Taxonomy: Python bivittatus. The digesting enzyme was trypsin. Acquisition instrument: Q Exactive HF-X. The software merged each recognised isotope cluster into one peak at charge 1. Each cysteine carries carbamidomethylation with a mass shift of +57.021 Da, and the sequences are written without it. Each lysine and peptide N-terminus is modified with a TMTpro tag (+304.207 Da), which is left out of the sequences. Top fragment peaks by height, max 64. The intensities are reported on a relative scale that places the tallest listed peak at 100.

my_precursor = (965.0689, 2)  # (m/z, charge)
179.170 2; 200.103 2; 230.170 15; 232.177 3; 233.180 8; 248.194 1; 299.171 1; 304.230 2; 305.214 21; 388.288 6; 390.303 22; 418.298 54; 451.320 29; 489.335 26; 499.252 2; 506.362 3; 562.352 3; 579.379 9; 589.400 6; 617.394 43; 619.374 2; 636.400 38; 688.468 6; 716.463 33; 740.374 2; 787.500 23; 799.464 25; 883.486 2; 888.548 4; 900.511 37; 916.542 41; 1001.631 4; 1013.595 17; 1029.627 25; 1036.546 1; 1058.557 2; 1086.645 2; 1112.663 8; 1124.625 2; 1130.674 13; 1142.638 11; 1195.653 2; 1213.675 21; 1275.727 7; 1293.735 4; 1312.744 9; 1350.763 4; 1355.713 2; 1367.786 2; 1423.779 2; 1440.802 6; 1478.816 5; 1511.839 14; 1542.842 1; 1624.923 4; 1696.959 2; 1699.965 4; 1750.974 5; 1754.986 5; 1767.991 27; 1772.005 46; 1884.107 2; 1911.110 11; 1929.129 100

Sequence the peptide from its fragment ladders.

From precursor m/z 965.0689 and charge 2+, the neutral mass comes to 1928.123 Da.

y series, reading in from the C-terminus, initial value water plus a proton (19.018):
y1 451.320: +432.302 = K(+304.21)
y2 579.379: +128.059 = Q
y3 636.400: +57.021 = G
y4 799.464: +163.064 = Y
y5 900.511: +101.047 = T
y6 1013.595: +113.084 = L/I
y7 1142.638: +129.043 = E
y8 1213.675: +71.037 = A
y9 1312.744: +99.069 = V
y10 1440.802: +128.058 = Q
y11 1511.839: +71.037 = A
How far from the last y ion to MH+? 417.29 = L/I with the terminal +304.21

b ladder (N-terminus first), start = proton (1.007):
b1 418.298: +417.291 = L/I with the terminal +304.21
b2 489.335: +71.037 = A
b3 617.394: +128.059 = Q
b4 716.463: +99.069 = V
b5 787.500: +71.037 = A
b6 916.542: +129.042 = E
b7 1029.627: +113.085 = L/I
b8 1130.674: +101.047 = T
b9 1293.735: +163.061 = Y
b10 1350.763: +57.028 = G
b11 1478.816: +128.053 = Q
Beyond the last b ion, up to the whole peptide (MH+, less water): 432.30 = K(+304.21)

It matches IAQVAEITYGQK, which is 1928.123 Da by calculation. The steps do not tell L from I, so the letters chosen there are not shown by the ladders.

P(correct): 99%
Assignments:
200.103: internal-AQ
299.171: internal-AQV
305.214: cleaved tag
390.303: a1
418.298: b1
451.320: y1
489.335: b2
562.352: y2-NH3
579.379: y2
589.400: a3
617.394: b3
619.374: y3-NH3
636.400: y3
688.468: a4
716.463: b4
787.500: b5
799.464: y4
883.486: y5-NH3
888.548: a6
900.511: y5
916.542: b6
1001.631: a7
1013.595: y6
1029.627: b7
1112.663: b8-H2O
1124.625: y7-H2O
1130.674: b8
1142.638: y7
1213.675: y8
1275.727: b9-H2O
1293.735: b9
1312.744: y9
1350.763: b10
1423.779: y10-NH3
1440.802: y10
1478.816: b11
1511.839: y11
1929.129: precursor